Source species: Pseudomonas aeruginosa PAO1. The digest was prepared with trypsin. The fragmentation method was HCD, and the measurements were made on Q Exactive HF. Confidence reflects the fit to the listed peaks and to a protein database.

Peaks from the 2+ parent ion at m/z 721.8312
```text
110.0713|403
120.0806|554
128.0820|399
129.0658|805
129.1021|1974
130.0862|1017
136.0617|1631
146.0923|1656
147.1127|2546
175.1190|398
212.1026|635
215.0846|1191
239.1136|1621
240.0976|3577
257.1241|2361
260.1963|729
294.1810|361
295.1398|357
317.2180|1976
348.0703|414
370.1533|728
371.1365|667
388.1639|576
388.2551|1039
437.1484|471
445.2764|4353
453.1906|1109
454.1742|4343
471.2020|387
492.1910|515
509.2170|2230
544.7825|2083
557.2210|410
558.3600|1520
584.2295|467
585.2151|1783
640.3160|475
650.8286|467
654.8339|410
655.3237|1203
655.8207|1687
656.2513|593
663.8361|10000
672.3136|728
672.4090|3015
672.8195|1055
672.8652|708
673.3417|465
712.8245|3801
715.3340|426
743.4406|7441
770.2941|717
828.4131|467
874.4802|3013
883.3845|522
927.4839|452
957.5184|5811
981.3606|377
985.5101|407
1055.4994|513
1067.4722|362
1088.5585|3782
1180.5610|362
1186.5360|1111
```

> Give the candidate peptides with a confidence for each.
QQMT(+79.97)MANIGAGLK (very high)

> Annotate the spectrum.
int. GA at 129.0658 | y1-H2O at 129.1021 | y1-NH3 at 130.0862 | y1 at 147.1127 | b2-H2O at 239.1136 | b2-NH3 at 240.0976 | b2 at 257.1241 | y2 at 260.1963 | y3 at 317.2180 | b3-H2O at 370.1533 | b3-NH3 at 371.1365 | b3 at 388.1639 | y4 at 388.2551 | y5 at 445.2764 | b4-H3PO4 at 471.2020 | y11-H3PO4++ at 544.7825 | y6 at 558.3600 | y7 at 672.4090 | precursor-H2O++ at 712.8245 | y8 at 743.4406 | y9 at 874.4802 | y10-H3PO4 at 957.5184 | b8-NH3 at 981.3606 | y10 at 1055.4994 | y11-H3PO4 at 1088.5585 | y11 at 1186.5360

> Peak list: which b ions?
b2 and b3.

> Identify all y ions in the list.
y1, y2, y3, y4, y5, y6, y7, y8, y9, y10 and y11.

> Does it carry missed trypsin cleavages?
No missed sites.